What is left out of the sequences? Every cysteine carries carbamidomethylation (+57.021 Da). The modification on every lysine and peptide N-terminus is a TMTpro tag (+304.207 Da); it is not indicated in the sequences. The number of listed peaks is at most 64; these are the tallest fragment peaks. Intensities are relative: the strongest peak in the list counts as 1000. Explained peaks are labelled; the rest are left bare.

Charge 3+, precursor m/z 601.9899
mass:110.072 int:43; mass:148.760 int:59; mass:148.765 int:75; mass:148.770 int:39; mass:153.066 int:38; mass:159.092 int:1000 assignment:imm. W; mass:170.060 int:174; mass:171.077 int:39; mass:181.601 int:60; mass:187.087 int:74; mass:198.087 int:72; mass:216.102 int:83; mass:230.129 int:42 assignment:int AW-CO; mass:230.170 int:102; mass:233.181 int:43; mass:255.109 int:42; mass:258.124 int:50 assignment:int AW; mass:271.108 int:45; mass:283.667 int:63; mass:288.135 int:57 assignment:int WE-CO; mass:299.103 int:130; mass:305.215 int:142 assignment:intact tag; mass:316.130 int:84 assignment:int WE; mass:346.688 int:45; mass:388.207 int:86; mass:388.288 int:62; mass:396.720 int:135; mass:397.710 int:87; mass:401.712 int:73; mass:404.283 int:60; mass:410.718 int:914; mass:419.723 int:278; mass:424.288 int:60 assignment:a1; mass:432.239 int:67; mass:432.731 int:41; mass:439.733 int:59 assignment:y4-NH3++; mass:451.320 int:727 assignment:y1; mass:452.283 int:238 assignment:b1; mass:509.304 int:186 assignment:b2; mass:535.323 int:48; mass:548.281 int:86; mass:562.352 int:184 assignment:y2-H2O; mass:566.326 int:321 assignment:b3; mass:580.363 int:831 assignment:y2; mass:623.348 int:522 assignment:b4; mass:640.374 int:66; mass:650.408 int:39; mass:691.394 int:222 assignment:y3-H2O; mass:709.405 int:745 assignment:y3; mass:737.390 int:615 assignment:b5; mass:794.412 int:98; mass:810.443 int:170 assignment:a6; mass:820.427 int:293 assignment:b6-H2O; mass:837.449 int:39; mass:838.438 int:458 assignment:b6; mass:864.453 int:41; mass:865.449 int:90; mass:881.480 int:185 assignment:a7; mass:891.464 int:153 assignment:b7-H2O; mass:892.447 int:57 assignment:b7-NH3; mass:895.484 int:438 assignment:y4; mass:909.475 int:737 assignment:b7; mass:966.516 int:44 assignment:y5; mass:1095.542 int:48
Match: FGGGNTAWEEK
P(correct): 0.99
Alternative assignments: none close
Modifications: only the fixed ones
Theoretical neutral mass: 1802.9448 Da
Error: +1.7 ppm
Matched intensity: 71%
Bond coverage: 10 of 10
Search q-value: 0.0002
Organism: Mus musculus
Precursor neutral mass: 1802.948 Da
Order not shown by the fragments: none

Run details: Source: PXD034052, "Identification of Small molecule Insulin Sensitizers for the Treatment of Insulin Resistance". Sample from Mus musculus. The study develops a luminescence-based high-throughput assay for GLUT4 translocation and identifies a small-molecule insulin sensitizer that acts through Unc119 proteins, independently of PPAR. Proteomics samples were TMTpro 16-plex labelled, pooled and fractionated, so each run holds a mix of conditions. Conditions of this sample: multiplex: pooled TMTpro-16plex channels of mixed experimental conditions. Protease used: trypsin. Recorded with HCD fragmentation (instrument: Orbitrap Eclipse).